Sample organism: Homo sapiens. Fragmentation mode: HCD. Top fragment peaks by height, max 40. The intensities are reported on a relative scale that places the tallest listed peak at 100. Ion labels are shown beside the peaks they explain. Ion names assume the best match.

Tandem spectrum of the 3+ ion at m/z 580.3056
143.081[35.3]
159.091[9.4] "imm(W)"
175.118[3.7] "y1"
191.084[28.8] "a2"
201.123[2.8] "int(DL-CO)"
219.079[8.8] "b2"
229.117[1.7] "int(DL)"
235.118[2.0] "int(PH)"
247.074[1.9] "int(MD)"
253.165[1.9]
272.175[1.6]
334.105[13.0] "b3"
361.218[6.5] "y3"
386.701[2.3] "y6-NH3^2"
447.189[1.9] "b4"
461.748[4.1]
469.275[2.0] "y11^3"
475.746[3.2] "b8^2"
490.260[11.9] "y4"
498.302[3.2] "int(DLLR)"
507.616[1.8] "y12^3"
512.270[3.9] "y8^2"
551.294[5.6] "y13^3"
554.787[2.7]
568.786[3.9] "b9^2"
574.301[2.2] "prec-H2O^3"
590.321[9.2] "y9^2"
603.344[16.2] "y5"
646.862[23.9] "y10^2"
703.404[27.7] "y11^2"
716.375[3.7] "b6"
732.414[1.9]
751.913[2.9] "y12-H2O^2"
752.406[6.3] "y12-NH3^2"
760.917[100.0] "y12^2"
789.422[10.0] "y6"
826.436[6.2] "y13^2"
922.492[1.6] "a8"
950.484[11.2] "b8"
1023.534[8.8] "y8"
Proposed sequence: SMDLLRPHWLEVSR - 99%
PTMs: none
Calculated monoisotopic mass: 1737.8985 Da
Share of listed intensity explained: 88%
Cleavages seen: 11 of 13
Source protein: Lck-interacting transmembrane adapter 1 (LIME1, Q9H400)
Protein positions: 95-108
Species: Homo sapiens
Residues the ladder does not order: P7-H8, V12-S13